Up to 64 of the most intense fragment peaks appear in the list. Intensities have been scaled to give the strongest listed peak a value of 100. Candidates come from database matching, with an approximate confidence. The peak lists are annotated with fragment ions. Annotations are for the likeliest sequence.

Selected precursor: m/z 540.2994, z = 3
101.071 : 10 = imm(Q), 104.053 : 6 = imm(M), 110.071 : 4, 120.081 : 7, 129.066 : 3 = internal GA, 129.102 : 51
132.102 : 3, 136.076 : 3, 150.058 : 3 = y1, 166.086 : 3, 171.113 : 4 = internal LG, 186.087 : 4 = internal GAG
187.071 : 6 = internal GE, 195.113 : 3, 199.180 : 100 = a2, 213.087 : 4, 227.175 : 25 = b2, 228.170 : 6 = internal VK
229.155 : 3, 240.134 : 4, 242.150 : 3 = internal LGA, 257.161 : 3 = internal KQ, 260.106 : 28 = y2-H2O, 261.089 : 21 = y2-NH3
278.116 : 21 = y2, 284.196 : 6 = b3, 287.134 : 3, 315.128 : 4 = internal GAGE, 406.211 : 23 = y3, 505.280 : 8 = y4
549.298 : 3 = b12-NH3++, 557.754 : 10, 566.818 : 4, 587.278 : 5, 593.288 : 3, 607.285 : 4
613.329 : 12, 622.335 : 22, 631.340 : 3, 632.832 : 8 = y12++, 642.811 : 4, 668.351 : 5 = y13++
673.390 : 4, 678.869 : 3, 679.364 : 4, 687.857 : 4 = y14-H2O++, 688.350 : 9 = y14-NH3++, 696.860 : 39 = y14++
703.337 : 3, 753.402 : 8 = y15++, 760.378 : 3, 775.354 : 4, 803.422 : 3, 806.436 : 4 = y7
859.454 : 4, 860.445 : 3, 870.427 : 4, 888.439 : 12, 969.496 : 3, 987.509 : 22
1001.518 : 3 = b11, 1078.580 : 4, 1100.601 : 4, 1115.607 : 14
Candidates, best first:
- LLGAGESGKSTIVKQM, confident
PTMs: none
Formula: C69H123N19O23S
Mass error: +0.2 ppm
Share of listed intensity explained: 60%
Bonds covered: 10 of 15
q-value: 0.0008
Precursor neutral mass: 1617.876 Da
Cleavage: one end was not made by the enzyme
Order not shown by the fragments: G5-K9, S10-T11

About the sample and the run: Sample source (organism): Homo sapiens. Enzyme: chymotrypsin. The fragmentation method was HCD, and the measurements were made on Q Exactive Plus.